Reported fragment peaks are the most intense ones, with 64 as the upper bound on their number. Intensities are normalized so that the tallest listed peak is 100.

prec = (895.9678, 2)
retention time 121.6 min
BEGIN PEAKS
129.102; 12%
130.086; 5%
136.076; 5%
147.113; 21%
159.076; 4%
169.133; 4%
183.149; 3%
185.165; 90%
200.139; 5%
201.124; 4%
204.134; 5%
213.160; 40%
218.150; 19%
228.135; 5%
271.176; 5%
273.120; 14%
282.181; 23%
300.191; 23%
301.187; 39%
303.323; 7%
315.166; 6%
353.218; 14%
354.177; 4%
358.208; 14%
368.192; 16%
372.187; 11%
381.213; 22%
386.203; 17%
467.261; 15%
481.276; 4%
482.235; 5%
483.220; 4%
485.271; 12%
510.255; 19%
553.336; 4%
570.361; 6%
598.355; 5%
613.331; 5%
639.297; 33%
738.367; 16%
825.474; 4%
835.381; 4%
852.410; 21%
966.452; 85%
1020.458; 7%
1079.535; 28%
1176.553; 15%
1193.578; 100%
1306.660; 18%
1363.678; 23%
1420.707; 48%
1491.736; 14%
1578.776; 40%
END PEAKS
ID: VISAGGININNVEEYAK
Probability correct: 99%
Modifications: none
Molecular formula: C78H127N21O27
Intensity explained: 83%
Cleavages seen: 15 of 16
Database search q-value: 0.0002
Precursor neutral mass: 1789.921 Da
Order not fixed by the main ion series: V1-I2
Assigned peaks:
BEGIN PEAKS
129.102; 12% [y1-H2O]
130.086; 5% [y1-NH3]
136.076; 5% [Y immonium]
147.113; 21% [y1]
159.076; 4% [int SA]
169.133; 4% [unassigned]
183.149; 3% [unassigned]
185.165; 90% [a2]
200.139; 5% [y2-H2O]
201.124; 4% [y2-NH3]
204.134; 5% [unassigned]
213.160; 40% [b2]
218.150; 19% [y2]
228.135; 5% [int IN]
271.176; 5% [unassigned]
273.120; 14% [int SAGG]
282.181; 23% [b3-H2O]
300.191; 23% [b3]
301.187; 39% [unassigned]
303.323; 7% [unassigned]
315.166; 6% [unassigned]
353.218; 14% [b4-H2O]
354.177; 4% [unassigned]
358.208; 14% [unassigned]
368.192; 16% [unassigned]
372.187; 11% [unassigned]
381.213; 22% [y3]
386.203; 17% [unassigned]
467.261; 15% [b6-H2O]
481.276; 4% [unassigned]
482.235; 5% [unassigned]
483.220; 4% [unassigned]
485.271; 12% [b6]
510.255; 19% [y4]
553.336; 4% [unassigned]
570.361; 6% [a7]
598.355; 5% [b7]
613.331; 5% [unassigned]
639.297; 33% [y5]
738.367; 16% [y6]
825.474; 4% [b9]
835.381; 4% [y7-NH3]
852.410; 21% [y7]
966.452; 85% [y8]
1020.458; 7% [unassigned]
1079.535; 28% [y9]
1176.553; 15% [y10-NH3]
1193.578; 100% [y10]
1306.660; 18% [y11]
1363.678; 23% [y12]
1420.707; 48% [y13]
1491.736; 14% [y14]
1578.776; 40% [y15]
END PEAKS

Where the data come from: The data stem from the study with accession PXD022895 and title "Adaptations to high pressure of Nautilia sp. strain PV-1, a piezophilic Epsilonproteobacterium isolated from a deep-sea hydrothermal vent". The sample was obtained from Nautilia sp. PV-1. Sample details: strain: PV-1; material: cells; genome: NZ_CP026530. Protease: trypsin. Source instrument: Q Exactive HF.